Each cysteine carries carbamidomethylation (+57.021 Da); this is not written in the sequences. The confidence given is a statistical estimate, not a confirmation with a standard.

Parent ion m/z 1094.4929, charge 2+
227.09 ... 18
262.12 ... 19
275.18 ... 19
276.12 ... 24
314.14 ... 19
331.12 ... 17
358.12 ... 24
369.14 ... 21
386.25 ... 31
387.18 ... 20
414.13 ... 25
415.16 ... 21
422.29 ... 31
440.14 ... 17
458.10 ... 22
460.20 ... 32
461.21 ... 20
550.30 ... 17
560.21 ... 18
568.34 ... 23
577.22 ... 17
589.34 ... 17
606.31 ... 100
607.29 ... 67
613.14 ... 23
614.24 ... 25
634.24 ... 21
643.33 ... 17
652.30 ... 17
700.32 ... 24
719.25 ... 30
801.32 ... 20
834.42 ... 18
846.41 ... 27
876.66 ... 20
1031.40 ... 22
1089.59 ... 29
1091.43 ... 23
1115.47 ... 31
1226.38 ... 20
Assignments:
275.18	y2 +QK
422.29	y3 +F
606.31	y5 +PS
834.42	y7 +DI
331.12	b3 +GLC
460.20	b4 +E
589.34	b5 or y5-NH3
Peptide: GLCEEM[Oxidation]LNM[Oxidation]LMDIPSFQK
Match probability: 0.45
Other candidates: GLCEEMLNM[Oxidation]LM[Oxidation]DIPSFQK [0.40]; GLCEEM[Oxidation]LNMLM[Oxidation]DIPSFQK [0.15]
These differ only in where the modification sits.
From protein: UspA (Tery_4503, Q10W85)
Position in protein: 13-30
Organism: Trichodesmium erythraeum
Observed mass: 2186.971 Da

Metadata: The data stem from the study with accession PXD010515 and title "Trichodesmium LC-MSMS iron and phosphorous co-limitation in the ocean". The sample comes from Trichodesmium erythraeum IMS101. Conditions of this sample: strain: IMS101. Protein cleavage by trypsin. Spectra from Orbitrap Fusion. The fragment scans are low resolution (about ±0.5 m/z).